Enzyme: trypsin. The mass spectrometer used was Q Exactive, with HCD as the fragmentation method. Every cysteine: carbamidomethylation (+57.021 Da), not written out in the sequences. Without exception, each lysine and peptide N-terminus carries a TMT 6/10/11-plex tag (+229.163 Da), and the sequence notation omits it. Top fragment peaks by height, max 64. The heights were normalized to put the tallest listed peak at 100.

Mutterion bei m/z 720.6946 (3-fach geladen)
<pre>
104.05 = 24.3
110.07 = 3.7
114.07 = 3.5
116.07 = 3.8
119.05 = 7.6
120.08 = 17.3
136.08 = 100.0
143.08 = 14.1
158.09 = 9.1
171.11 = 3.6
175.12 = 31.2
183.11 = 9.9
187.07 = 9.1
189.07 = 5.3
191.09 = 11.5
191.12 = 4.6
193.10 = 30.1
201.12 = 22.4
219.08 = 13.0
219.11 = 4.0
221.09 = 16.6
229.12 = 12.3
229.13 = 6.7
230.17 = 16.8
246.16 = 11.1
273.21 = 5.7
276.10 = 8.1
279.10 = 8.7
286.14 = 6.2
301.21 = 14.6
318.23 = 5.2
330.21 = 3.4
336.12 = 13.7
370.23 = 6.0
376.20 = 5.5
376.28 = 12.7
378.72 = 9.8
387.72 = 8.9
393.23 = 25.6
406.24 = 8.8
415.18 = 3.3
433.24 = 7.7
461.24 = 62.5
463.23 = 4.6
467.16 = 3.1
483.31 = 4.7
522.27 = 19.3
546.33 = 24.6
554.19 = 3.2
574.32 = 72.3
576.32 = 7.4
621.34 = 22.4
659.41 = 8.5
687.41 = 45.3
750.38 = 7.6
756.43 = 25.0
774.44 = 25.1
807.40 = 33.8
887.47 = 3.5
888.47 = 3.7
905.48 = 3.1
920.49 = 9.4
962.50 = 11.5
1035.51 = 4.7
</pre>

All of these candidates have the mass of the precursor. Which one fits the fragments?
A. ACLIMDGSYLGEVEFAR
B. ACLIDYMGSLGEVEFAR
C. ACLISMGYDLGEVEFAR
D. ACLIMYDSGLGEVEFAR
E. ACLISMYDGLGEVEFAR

Choice C (ACLISMGYDLGEVEFAR). Matched b and y fragment ions: 12 for A, 12 for B, 16 for C, 12 for D and 14 for E.

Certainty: secure, 99%
Ions assigned:
136.08	immonium Y
574.32	b3
461.24	b2
687.41	b4
807.40	y7
175.12	y1
193.10	int(GY-CO)
393.23	y3
774.44	b5
756.43	b5-H2O
546.33	a3
104.05	immonium M
201.12	int(IS)
621.34	y5
522.27	y4
120.08	immonium F
230.17	intact tag
221.09	int(GY)
301.21	b1
336.12	int(GYD)
219.08	int(SM)
229.12	int(DL)
191.09	int(SM-CO)
962.50	b7
246.16	y2
183.11	int(IS-H2O)
920.49	y8
187.07	int(GE)
158.09	y1-NH3
279.10	int(YD)
659.41	a4
276.10	int(SMG)
433.24	a2
750.38	y6
229.13	y2-NH3
286.14	int(DLG)
273.21	a1
376.20	y3-NH3
189.07	int(MG)
1035.51	y9
191.12	int(FA-CO)
219.11	int(FA)
888.47	b6-H2O 13C
171.11	int(LG)
887.47	b6-H2O
415.18	int(DLGE)
905.48	b6
467.16	int(MGYD)